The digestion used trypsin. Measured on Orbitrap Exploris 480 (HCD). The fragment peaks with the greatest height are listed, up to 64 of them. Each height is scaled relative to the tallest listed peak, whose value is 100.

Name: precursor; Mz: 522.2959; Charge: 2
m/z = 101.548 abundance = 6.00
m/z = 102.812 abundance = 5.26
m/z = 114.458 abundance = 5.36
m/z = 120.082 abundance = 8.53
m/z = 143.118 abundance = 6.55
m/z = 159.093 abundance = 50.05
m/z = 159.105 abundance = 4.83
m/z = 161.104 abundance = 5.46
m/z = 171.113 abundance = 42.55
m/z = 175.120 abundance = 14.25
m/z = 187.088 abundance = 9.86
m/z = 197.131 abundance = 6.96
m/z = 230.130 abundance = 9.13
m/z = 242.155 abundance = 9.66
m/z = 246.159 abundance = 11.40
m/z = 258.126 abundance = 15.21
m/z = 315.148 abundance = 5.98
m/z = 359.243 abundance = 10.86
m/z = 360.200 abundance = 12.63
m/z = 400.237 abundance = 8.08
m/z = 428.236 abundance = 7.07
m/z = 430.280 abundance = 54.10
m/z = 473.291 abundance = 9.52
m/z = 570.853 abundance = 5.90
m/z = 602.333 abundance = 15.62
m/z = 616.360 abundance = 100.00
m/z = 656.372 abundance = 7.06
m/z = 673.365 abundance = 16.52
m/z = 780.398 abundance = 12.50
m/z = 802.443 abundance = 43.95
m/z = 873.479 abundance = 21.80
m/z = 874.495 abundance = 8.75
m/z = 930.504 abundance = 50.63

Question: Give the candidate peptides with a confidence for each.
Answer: LGAWWAIAR (confident)

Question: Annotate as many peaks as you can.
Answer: 175.120 -> y1; 246.159 -> y2; 359.243 -> y3; 430.280 -> y4; 616.360 -> y5; 802.443 -> y6; 873.479 -> y7; 930.504 -> y8; 171.113 -> b2; 242.155 -> b3; 428.236 -> b4; 143.118 -> a2; 400.237 -> a4; 230.130 -> internal AW-28; 258.126 -> internal AW; 315.148 -> internal GAW; 159.093 -> imm. W

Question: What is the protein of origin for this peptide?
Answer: HEAT repeat domain-containing protein (C3Y92_02870, A0A4P6HGZ0, Solidesulfovibrio carbinolicus), residues 138 to 146.

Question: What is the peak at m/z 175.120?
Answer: You are looking at y1 at m/z 175.120, which corresponds to the last residue (R), charge 1+.

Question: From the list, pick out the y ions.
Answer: y1, y2, y3, y4, y5, y6, y7 and y8.

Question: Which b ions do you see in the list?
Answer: b2, b3 and b4.